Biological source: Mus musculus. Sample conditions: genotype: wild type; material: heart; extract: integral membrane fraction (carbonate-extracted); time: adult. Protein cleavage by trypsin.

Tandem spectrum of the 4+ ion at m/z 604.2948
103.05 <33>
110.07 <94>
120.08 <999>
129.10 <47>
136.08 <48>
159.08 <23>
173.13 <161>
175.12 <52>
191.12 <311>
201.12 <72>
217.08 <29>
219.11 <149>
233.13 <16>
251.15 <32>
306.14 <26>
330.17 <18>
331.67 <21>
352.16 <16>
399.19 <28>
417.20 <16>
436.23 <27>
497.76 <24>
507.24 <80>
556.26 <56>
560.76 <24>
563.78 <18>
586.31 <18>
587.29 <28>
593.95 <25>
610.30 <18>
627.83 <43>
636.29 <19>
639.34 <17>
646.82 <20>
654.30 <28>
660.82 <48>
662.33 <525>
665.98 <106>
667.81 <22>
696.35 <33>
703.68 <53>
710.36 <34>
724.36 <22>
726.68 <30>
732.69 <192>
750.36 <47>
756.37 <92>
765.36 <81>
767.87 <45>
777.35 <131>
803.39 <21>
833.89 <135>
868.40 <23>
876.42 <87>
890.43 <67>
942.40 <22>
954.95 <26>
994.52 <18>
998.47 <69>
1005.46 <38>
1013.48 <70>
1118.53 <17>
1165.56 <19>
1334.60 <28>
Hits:
  FASLSELHC(cam)DKLHVDPENFR (99%)
Mods: carbamidomethylation on C9; Monoisotopic mass: 2413.1485 Da; Matched intensity: 83%; Backbone bonds with an ion: 16 of 19; Measured neutral mass: 2413.150 Da; Termini: one end was not made by the enzyme; Residues whose order the peaks leave open: C9-D10, P16-E17, N18-F19
Peaks accounted for:
F immonium 120.08
y5 662.33
a2 191.12
y18+++ 732.69
int SL-CO 173.13
b2 219.11
y13++ 833.89
y6 777.35
y16+++ 665.98
H immonium 110.07
y19+++ 756.37
y7 876.42
y12++ 765.36
y8++ 507.24
int SL 201.12
y8 1013.48
y16++ 998.47
y14++ 890.43
y13+++ 556.26
y17+++ 703.68
y1 175.12
y10++ 627.83
int LH 251.15
int SE 217.08
y3 436.23
b3 306.14
y15++ 954.95
y14+++ 593.95
int AS 159.08
y5++ 331.67
b11-NH3++ 636.29
y9++ 563.78
int LSE 330.17
int HVD 352.16
int SLSE 417.20